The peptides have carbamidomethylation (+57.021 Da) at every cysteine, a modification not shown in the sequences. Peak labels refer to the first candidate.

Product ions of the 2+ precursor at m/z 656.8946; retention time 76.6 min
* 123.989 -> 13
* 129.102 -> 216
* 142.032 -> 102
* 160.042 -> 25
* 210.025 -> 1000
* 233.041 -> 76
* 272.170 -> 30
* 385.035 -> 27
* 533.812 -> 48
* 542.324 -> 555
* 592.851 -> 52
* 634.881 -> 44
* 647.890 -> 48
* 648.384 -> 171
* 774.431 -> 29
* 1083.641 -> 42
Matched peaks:
y(2) +PR: 272.170
y(6): 774.431
y(9) +PLV: 1083.641
y(9) 2+: 542.324
y(10) 2+ +T: 592.851
y(9)-NH3 2+: 533.812
precursor-H2O 2+: 647.890
precursor-NH3 2+: 648.384
Ranking:
1. KTPLVQFARPR: probable, 90%
Mods: none | Precursor mass error: -2.2 ppm | Intensity explained: 39% | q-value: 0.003 | From protein: DNA gyrase subunit A (gyrA, Q88M08) | Protein positions: 701-711 | Protein's organism: Pseudomonas putida | Precursor neutral mass: 1311.775 Da | Order not shown by the fragments: P3-V5, Q6-R9, P10-R11

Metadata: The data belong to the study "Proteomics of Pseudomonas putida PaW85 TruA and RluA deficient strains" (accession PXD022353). In terms of species, the sample is from Pseudomonas putida KT2440. Protein cleavage by trypsin. Which instrument? LTQ Orbitrap XL.